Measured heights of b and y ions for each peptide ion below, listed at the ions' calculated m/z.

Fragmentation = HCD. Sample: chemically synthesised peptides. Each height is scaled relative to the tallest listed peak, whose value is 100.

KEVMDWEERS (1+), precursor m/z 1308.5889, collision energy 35
```
- 258.145;3 b2
- 262.151;17 y2
- 357.213;4 b3
- 391.194;27 y3
- 488.254;4 b4
- 520.236;4 y4
- 603.281;11 b5
- 706.315;100 y5
- 789.360;5 b6
- 821.342;4 y6
- 918.403;5 b7
- 952.383;2 y7
- 1047.445;4 b8
- 1051.451;16 y8
- 1180.494;1 y9
- 1203.546;9 b9
```

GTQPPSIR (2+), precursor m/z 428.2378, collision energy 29
```
- 159.076;5 b2
- 175.119;4 y1
- 236.648;5 y4(2+)
- 285.174;21 y5(2+)
- 287.135;1 b3
- 288.203;1 y2
- 375.235;4 y3
- 384.188;1 b4
- 472.288;22 y4
- 569.341;100 y5
- 697.399;8 y6
```

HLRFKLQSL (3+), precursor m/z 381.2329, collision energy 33
```
- 110.071;100 imm(H)
- 132.102;86 y1
- 204.129;9 b3(2+)
- 219.134;23 y2
- 251.150;21 b2
- 341.711;36 b5(2+)
- 398.253;16 b6(2+)
- 462.282;9 b7(2+)
- 505.798;14 b8(2+)
- 554.320;10 b4
- 682.415;23 b5
- 795.499;7 b6
```

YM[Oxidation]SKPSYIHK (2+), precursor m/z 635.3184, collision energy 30
```
- 147.113;27 y1
- 284.172;37 y2
- 311.106;43 b2
- 397.256;5 y3
- 398.138;16 b3
- 480.269;7 y8(2+)
- 553.787;26 y9(2+)
- 562.266;23 b9(2+)
- 744.404;100 y6
- 959.531;62 y8
- 986.465;30 b8
```